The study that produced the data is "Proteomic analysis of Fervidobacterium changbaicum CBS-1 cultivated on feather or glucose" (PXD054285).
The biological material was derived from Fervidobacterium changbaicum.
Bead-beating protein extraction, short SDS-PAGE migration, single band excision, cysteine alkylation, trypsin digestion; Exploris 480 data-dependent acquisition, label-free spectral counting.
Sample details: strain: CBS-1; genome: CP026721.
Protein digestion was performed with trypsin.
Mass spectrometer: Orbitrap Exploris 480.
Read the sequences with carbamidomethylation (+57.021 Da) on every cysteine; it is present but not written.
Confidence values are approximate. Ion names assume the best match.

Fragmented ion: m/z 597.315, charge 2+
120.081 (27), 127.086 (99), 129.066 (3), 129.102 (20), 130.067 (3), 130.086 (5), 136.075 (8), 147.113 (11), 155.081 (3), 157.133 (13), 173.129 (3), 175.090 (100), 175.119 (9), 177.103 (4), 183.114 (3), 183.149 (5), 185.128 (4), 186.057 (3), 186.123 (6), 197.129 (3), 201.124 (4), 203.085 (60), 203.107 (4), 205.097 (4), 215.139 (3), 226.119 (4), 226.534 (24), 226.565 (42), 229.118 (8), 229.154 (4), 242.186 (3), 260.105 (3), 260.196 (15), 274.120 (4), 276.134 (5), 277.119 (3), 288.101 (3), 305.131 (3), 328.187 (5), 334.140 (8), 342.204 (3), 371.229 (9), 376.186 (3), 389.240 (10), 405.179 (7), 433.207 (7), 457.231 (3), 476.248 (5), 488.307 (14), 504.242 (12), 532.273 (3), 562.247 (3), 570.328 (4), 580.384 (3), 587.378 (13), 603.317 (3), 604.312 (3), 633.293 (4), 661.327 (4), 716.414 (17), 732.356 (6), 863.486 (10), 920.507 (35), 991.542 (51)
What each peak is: 147.113 y1; 260.196 y2; 389.240 y3; 488.307 y4; 587.378 y5; 716.414 y6; 863.486 y7; 920.507 y8; 991.542 y9; 203.085 b2; 274.120 b3; 129.102 y1-H2O; 130.086 y1-NH3; 242.186 y2-H2O; 371.229 y3-H2O; 175.090 a2; 129.066 int. AG; 177.103 int. GF-CO; 201.124 int. EV-CO; 205.097 int. GF; 229.118 int. EV; 260.105 int. MAG; 276.134 int. AGF; 277.119 int. FE; 328.187 int. EVV; 334.140 int. GFE; 342.204 int. VEL; 376.186 int. FEV; 405.179 int. AGFE; 433.207 int. GFEV; 457.231 int. EVVE; 120.081 imm(F)
Interpretation: AMAGFEVVELK
Confidence in the match: 99%
Close rivals: none close
Modified residues: none | Molecular formula: C54H88N12O16S | Backbone bonds with an ion: 9 of 10 | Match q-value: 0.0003 | Source protein: Probable glycine dehydrogenase (decarboxylating) subunit 2 (gcvPB, A0ABX5QRC0) | Location: 172-182 | Taxon: Fervidobacterium changbaicum | Residues whose order the peaks leave open: A1-M2